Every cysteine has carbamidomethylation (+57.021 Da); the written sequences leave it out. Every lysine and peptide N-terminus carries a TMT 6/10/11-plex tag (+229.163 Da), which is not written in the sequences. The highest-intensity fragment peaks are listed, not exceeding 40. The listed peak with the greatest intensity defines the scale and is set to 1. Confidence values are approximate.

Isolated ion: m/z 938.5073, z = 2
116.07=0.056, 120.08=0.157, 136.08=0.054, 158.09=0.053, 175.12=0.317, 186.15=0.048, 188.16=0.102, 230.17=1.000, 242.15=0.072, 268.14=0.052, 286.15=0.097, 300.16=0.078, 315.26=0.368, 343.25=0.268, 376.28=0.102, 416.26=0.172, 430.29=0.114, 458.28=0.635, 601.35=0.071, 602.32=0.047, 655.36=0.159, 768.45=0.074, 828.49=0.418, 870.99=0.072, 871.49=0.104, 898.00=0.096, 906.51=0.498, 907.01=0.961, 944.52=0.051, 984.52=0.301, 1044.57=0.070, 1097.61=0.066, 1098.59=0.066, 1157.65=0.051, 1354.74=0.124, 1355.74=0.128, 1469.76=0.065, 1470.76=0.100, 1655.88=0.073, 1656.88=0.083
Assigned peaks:
| m/z | ion |
|---|---|
| 158.09 | y1-NH3 |
| 175.12 | y1 |
| 230.17 | whole tag |
| 286.15 | y2-NH3 |
| 300.16 | LGE internal |
| 315.26 | a1 |
| 343.25 | b1 |
| 416.26 | y3 |
| 430.29 | a2 |
| 458.28 | b2 |
| 602.32 | y5 |
| 655.36 | b4-CH4SO |
| 768.45 | b5-CH4SO |
| 828.49 | y7 |
| 906.51 | precursor-CH4SO^2 |
| 907.01 | precursor-CH4SO^2 13C |
| 984.52 | b7-CH4SO |
| 1044.57 | y9 |
| 1097.61 | b8-CH4SO |
| 1157.65 | y10 |
| 1354.74 | y12-CH4SO |
| 1355.74 | y12-CH4SO 13C |
| 1469.76 | y13-CH4SO |
| 1470.76 | y13-CH4SO 13C |
Possible identities:
- IDM(+15.99)NLTDLLGELQR	very high
PTMs: oxidation on M3
Theoretical neutral mass: 1874.9975 Da
Share of listed intensity explained: 83%
Cleavages seen: 8 of 13
Measured neutral mass: 1875.000 Da

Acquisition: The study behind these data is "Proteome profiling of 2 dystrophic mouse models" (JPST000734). The sample comes from Mus musculus. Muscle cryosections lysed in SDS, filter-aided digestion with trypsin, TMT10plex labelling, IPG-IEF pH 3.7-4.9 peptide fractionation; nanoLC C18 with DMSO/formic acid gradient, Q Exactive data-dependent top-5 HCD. Sample details: strain: C57BL/6 background; material: tibialis anterior muscle; health: mixed: healthy and Duchenne muscular dystrophy models; multiplexed genotypes: wild type, mdx, mdx52 (3 mice each); fraction: IEF fraction 13. The digest was prepared with trypsin. Tandem mass spectra were obtained on Q Exactive by means of HCD fragmentation.